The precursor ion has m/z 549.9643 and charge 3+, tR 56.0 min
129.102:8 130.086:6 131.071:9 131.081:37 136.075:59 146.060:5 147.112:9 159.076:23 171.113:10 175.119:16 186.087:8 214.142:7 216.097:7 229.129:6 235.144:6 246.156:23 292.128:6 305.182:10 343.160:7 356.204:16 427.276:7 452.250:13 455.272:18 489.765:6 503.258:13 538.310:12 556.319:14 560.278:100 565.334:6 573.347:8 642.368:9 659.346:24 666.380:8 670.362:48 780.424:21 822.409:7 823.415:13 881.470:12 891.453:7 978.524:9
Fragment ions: 147.112 -> y1 +K; 305.182 -> y3 +GT; 452.250 -> y4 +F; 565.334 -> y5 +L; 666.380 -> y6 +T; 780.424 -> y7 +N; 881.470 -> y8 +T; 978.524 -> y9 +P; 489.765 -> y9 2+; 356.204 -> b3 +RQA; 455.272 -> b4 +V; 556.319 -> b5 +T; 670.362 -> b6 +N; 129.102 -> y1-H2O; 130.086 -> y1-NH3; 538.310 -> b5-H2O; 427.276 -> a4; 642.368 -> a6
Rank 1: RQAVTNPTNTLFGTK (confidence 99%)
Mods: none | Chemical formula: C71H118N22O23 | Calculated mass: 1646.8740 Da | Explained intensity: 37% | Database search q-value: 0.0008 | Source protein: Uncharacterized protein (AXG93_1962s1700, A0A176WF98) | Residues: 120-134 | Protein's organism: Marchantia polymorpha | Precursor neutral mass: 1646.871 Da

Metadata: The biological material was derived from Marchantia polymorpha. Digested with trypsin. Mass spectrometer: Orbitrap Exploris 480. Fragmentation method: HCD.